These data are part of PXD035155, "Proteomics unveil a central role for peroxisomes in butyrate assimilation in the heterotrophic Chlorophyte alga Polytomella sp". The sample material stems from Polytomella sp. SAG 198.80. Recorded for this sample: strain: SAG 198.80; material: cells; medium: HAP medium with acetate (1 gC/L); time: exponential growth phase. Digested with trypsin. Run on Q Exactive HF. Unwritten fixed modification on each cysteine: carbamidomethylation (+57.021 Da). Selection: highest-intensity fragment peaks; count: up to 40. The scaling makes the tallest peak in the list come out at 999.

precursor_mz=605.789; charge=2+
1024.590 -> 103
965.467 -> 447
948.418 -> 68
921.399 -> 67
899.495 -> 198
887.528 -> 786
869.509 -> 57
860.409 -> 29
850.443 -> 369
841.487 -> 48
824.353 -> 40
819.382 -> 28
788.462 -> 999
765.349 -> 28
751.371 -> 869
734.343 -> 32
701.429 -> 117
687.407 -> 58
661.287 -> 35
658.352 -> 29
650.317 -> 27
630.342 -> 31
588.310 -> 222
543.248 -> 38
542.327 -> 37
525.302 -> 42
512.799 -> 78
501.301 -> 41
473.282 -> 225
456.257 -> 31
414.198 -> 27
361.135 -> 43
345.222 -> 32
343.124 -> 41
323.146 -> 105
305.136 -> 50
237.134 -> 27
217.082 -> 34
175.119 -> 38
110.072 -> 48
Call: SGTDVYDQGIR
P(correct): 0.99
Other contenders: none close
Chemical formula: C50H79N15O20; Intensity explained: 43%; Bond coverage: 7 of 10; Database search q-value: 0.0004; Protein match: VHS domain-containing protein (PPAR00522_LOCUS4431, A0A7S0YBW1); Observed mass: 1209.563 Da; Order taken from the database: S1-T3, G9-I10
Fragment matches:
175.119: y1
345.222: y3
473.282: y4
588.310: y5
751.371: y6
850.443: y7
965.467: y8
361.135: b4
456.257: y4-NH3
734.343: y6-NH3
343.124: b4-H2O
217.082: internal TD
414.198: internal DQGI
Apparently also in the isolation window: NAHVSGSVIGIR, 2+, precursor 605.34. Ions: b3 323.146, y7 701.429, y8 788.462, y9 887.528, y10 1024.590